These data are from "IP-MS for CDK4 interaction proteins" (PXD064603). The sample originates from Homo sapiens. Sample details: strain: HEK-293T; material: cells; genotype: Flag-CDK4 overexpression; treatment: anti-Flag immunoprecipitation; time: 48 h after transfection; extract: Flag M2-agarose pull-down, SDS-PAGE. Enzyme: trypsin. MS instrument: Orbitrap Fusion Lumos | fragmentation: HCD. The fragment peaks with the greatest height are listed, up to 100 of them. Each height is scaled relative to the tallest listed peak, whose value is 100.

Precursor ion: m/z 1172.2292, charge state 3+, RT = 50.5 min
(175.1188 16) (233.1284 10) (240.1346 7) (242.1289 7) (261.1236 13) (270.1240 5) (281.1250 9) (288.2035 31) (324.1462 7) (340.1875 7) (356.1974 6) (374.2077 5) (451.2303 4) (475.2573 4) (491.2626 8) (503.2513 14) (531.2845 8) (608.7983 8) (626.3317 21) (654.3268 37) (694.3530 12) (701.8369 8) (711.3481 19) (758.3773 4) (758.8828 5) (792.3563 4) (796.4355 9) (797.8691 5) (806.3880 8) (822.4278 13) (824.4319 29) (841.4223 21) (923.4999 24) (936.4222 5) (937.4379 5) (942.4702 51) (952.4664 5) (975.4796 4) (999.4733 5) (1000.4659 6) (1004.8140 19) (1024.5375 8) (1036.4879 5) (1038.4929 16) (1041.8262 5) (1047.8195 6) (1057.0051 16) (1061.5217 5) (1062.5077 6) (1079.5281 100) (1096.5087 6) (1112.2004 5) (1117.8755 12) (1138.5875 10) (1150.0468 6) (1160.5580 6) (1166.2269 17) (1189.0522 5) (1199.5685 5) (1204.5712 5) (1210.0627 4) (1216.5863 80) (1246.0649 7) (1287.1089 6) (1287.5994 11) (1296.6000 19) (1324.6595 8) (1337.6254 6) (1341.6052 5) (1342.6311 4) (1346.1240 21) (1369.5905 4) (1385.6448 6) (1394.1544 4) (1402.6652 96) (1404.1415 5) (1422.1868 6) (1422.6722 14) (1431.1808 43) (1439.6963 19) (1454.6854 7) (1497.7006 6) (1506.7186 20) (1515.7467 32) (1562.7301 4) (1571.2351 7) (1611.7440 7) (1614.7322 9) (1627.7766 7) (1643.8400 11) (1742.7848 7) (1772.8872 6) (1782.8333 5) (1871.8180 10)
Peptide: YPIEHGIITNWDD[+57.0215]MEKIWHHTFYNELR, fairly high
Mods: carbamidomethylation on D13
Elemental formula: C162H228N42O45S
Intensity explained: 77%
Cleavages seen: 22 of 26
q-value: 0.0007
Observed mass: 3513.666 Da
Order taken from the database: H5-I8, N24-E25
Peaks accounted for:
y1: 175.12
y2: 288.20
y4: 531.28
y5: 694.35
y6: 841.42
y7: 942.47
y8: 1079.53
y9: 1216.59
y9^2: 608.80
y10: 1402.67
y10^2: 701.84
y11: 1515.75
y11^2: 758.38
y12: 1643.84
y12^2: 822.43
y13: 1772.89
y14^2: 952.47
y15^2: 1038.49
y17^2: 1189.05
y18^2: 1246.06
y19^2: 1296.60
y23^2: 1506.72
y24^2: 1571.24
y24^3: 1047.82
y25^2: 1627.78
y26^3: 1117.88
b2: 261.12
b3: 374.21
b4: 503.25
b8: 923.50
b9: 1024.54
b10: 1138.59
b11: 1324.66
b12: 1439.70
b13: 1611.74
b14: 1742.78
b15: 1871.82
b15^2: 936.42
b16^2: 1000.47
b17^2: 1057.01
b18^2: 1150.05
b20^2: 1287.11
b21^2: 1337.63
y8-18: 1061.52
y8-17: 1062.51
y9-17: 1199.57
y10-17: 1385.64
y19-18^2: 1287.60
y23-18^2: 1497.70
y24-17^2: 1562.73
b3-18: 356.20
b11-17^2: 654.33
b12-17: 1422.67
b12-18^2: 711.35
b13-17^2: 797.87
b19-17^2: 1210.06
a2: 233.13
a4: 475.26
precursor-18^3: 1166.23
int(WH): 324.15
int(PIE): 340.19
y11^2 13C: 758.88